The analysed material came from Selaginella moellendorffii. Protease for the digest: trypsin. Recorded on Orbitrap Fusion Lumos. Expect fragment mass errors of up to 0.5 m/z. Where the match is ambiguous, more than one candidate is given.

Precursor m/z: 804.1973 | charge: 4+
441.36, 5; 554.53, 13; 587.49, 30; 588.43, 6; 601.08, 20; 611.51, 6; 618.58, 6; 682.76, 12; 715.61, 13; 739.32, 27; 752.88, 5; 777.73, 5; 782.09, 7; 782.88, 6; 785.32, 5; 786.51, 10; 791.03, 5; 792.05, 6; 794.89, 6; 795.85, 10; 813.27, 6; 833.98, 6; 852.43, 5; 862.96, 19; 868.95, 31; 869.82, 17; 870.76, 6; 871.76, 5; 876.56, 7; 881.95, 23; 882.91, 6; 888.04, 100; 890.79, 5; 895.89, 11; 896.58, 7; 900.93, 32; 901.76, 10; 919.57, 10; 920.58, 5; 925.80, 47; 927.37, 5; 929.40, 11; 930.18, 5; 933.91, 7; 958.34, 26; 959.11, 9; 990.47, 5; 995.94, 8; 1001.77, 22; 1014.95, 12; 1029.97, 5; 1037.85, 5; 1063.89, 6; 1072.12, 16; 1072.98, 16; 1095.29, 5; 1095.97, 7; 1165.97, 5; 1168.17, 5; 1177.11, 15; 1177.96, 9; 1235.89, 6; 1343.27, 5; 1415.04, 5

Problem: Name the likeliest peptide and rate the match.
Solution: VLEVLGPYSIDNGGPLLLKPIYFQGLQNR (0.99)

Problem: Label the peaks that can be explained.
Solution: 441.36 [b4], 554.53 [b5], 587.49 [y5], 588.43 [y5 13C], 601.08 [y15³⁺], 611.51 [b6], 618.58 [y10²⁺], 682.76 [y11²⁺], 715.61 [y6], 739.32 [y12²⁺], 795.85 [y13²⁺], 813.27 [b16²⁺], 852.43 [y14²⁺], 868.95 [y23³⁺], 900.93 [y15²⁺], 929.40 [y16²⁺], 990.47 [b19²⁺], 1014.95 [y18²⁺], 1072.12 [y19²⁺], 1095.29 [b21²⁺], 1177.11 [b22²⁺], 1235.89 [y10], 1415.04 [b14]

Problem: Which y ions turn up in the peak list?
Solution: y5, y6, y10, y11, y12, y13, y14, y15, y16, y18, y19 and y23.

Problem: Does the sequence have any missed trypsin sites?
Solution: Zero missed sites.

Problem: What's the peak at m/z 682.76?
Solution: The ion y11²⁺ gives the peak at m/z 682.76; it corresponds to the last 11 residues (KPIYFQGLQNR), charge 2+.